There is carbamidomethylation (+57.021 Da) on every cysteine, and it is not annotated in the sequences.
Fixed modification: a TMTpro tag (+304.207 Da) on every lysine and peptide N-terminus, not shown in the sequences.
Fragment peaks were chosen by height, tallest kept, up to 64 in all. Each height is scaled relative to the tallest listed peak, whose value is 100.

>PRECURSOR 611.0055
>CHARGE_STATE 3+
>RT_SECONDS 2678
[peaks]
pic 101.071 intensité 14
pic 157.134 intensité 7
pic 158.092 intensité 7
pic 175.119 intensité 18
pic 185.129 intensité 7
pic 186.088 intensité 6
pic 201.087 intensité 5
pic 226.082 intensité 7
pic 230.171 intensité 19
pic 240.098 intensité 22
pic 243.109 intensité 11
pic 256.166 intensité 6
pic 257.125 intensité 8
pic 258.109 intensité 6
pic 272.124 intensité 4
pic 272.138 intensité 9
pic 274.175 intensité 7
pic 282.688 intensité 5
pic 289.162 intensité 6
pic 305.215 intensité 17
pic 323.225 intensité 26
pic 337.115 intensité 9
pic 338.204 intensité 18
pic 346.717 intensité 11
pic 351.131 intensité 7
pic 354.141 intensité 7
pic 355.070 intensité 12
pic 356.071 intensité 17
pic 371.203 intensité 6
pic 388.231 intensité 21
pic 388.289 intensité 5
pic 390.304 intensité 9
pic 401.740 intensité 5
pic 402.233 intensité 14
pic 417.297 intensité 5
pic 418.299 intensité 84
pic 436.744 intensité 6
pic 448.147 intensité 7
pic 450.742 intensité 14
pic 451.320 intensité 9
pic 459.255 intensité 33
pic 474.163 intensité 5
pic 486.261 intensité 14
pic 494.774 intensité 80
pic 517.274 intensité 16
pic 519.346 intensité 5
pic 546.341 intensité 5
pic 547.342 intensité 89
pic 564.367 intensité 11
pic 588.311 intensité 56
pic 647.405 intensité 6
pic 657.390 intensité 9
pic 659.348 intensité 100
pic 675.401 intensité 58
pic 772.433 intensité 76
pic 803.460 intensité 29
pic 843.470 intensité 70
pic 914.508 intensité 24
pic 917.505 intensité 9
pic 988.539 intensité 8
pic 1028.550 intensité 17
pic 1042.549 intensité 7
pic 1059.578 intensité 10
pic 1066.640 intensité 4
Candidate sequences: {"LEQQNAALAAEVNR": "99%"}
Mods: only the fixed ones; Precursor mass error: +1.4 ppm; Share of listed intensity explained: 71%; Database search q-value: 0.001; Protein: Desmin (Des, P31001); Position in protein: 128-141; Residues whose order the peaks leave open: none
Assignments: immonium Q 101.071; int. AL-28 157.134; y1-17 158.092; y1 175.119; int. AL 185.129; int. NA 186.088; int. AE 201.087; int. EQ-18 240.098; int. QN 243.109; int. AAL 256.166; int. QQ 257.125; int. EQ 258.109; int. AAE 272.124; y2-17 272.138; y2 289.162; intact tag 305.215; y3-17 371.203; y3 388.231; a1 390.304; b1 418.299; y4 517.274; a2 519.346; b2 547.342; y5 588.311; a3 647.405; b3-18 657.390; y6 659.348; b3 675.401; y7 772.433; b4 803.460; y8 843.470; y9 914.508; b5 917.505; b6 988.539; y10 1028.550; b7-17 1042.549; b7 1059.578

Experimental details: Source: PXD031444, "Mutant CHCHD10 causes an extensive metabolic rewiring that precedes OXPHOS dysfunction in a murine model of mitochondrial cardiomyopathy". This sample is of Mus musculus origin. The sample: material: heart. Protease for the digest: trypsin. How were the spectra acquired? On Orbitrap Fusion Lumos, using HCD.